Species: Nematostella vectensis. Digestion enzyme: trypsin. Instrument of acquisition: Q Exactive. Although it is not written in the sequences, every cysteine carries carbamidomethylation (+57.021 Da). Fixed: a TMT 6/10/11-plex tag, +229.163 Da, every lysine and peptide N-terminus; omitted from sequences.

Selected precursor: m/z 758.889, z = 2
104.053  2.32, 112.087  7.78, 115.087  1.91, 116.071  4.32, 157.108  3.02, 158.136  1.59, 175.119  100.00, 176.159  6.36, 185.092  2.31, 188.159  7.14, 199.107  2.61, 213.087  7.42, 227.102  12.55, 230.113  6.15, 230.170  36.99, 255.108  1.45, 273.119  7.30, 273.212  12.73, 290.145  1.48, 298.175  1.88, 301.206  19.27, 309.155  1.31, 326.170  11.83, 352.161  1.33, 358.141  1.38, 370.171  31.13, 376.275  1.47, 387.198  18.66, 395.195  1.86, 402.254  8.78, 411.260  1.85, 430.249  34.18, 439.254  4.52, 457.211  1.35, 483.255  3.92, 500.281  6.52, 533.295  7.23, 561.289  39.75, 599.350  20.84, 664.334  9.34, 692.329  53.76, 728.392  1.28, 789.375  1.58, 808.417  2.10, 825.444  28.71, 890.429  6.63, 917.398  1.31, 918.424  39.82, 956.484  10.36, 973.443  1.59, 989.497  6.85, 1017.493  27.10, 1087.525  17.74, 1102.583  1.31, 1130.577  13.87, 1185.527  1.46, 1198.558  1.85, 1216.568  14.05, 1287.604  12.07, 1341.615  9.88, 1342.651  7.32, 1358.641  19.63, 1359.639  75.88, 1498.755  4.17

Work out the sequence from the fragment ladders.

The neutral mass calculated from the precursor m/z 758.889 and charge 2+ is 1515.763 Da.

y ions: C-terminus first, starting mass water plus a proton (19.018):
y1 175.119: +156.101 = R
y2 290.145: +115.026 = D
y3 387.198: +97.053 = P
y4 500.281: +113.083 = L/I
y5 599.350: +99.069 = V
y6 728.392: +129.042 = E
y7 825.444: +97.052 = P
y8 956.484: +131.040 = M
y9 1087.525: +131.041 = M
y10 1216.568: +129.043 = E
The gap from the last y ion to the whole peptide (MH+) is 300.20, which corresponds to A with the terminal +229.16

b series read N-terminus first; origin at a proton (1.007):
b1 301.206: +300.199 = A with the terminal +229.16
b2 430.249: +129.043 = E
b3 561.289: +131.040 = M
b4 692.329: +131.040 = M
b5 789.375: +97.046 = P
b6 918.424: +129.049 = E
b7 1017.493: +99.069 = V
b8 1130.577: +113.084 = L/I
b10 1342.651: +212.074 = a gap that fits D + P (order open)
How far from the last b ion to MH+ minus water? 156.11 = R

Assigned peptide AEMMPEVLPDR, theoretical mass 1515.763 Da. The mass differences alone cannot distinguish L from I.

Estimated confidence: 99%
Fragment ions:
104.053,imm. M
112.087,imm. R-NH3
157.108,y1-H2O
175.119,y1
185.092,internal PD-CO
199.107,internal PE-CO
213.087,internal PD
227.102,internal PE
230.170,whole tag
273.119,y2-NH3
273.212,a1
290.145,y2
301.206,b1
326.170,internal PEV
358.141,internal MPE
370.171,y3-NH3
387.198,y3
402.254,a2
430.249,b2
439.254,internal PEVL
457.211,internal MPEV
483.255,y4-NH3
500.281,y4
533.295,a3
561.289,b3
599.350,y5
664.334,a4
692.329,b4
728.392,y6
789.375,b5
808.417,y7-NH3
825.444,y7
890.429,a6
918.424,b6
956.484,y8
989.497,a7
1017.493,b7
1087.525,y9
1102.583,a8
1130.577,b8
1198.558,y10-H2O
1216.568,y10
1342.651,b10